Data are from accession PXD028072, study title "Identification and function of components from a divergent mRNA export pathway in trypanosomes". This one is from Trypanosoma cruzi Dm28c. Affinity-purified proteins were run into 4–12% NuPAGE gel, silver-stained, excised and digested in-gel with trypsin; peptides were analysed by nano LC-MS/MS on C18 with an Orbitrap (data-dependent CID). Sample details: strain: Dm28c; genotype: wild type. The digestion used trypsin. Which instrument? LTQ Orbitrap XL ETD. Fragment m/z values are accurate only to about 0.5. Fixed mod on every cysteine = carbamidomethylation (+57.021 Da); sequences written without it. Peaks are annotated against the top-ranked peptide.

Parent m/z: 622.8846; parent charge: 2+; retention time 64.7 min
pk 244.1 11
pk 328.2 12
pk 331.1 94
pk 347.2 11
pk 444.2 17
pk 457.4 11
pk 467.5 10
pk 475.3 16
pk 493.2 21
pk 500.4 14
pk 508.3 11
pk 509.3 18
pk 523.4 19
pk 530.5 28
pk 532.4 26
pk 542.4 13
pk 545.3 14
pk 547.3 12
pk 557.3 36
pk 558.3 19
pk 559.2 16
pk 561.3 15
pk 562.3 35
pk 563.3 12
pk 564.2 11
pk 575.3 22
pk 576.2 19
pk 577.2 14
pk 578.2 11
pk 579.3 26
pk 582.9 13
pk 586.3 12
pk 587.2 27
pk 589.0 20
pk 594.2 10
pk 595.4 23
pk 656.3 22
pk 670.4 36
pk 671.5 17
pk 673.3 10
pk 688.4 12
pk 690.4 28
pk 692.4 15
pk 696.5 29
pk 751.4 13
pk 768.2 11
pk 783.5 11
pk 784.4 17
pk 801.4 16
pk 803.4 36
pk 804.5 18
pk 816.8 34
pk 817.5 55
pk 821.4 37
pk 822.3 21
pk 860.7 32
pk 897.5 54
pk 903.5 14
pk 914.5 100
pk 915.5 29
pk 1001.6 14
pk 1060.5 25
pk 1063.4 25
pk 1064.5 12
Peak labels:
244.1: y2
331.1: y3
444.2: y4
547.3: a5
557.3: y5
575.3: b5
670.4: y6
671.5: y6 iso1
688.4: b6
783.5: y7
784.4: b7-NH3
801.4: b7
897.5: y8
914.5: b8
915.5: b8 iso1
1001.6: b9
1060.5: y9
Sequence: ALYNLLLISPK
Certainty: near certain, 99%
Modified residues: none | Error: +0.5 ppm | Protein match: CCAAT-binding factor domain-containing protein (TCDM_04510, V5DHD7) | Location: 375-385 | Protein's organism: Trypanosoma cruzi | Neutral mass: 1243.755 Da | Order taken from the database: A1-L2, P10-K11